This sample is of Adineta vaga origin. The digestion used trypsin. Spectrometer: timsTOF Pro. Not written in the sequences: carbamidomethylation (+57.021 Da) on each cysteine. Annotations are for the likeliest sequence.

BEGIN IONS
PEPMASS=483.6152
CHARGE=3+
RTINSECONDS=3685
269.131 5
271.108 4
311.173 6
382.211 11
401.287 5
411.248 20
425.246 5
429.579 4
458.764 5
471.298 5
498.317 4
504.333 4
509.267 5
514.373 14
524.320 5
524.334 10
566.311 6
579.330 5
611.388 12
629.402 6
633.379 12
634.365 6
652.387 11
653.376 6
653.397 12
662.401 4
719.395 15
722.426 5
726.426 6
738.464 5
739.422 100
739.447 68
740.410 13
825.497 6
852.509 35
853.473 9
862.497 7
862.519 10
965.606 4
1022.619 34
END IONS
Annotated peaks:
* 411.248 = y3
* 524.334 = y4
* 579.330 = b7-18
* 652.387 = y5
* 739.422 = y6
* 852.509 = y7
* 965.606 = y8
* 1022.619 = y9
Candidate peptides: {"AGNALGLLSQIHVR": "almost certain, 99%"}
Formula: C63H109N21O18
Calculated mass: 1447.8259 Da
Explained intensity: 43%
Measured neutral mass: 1447.824 Da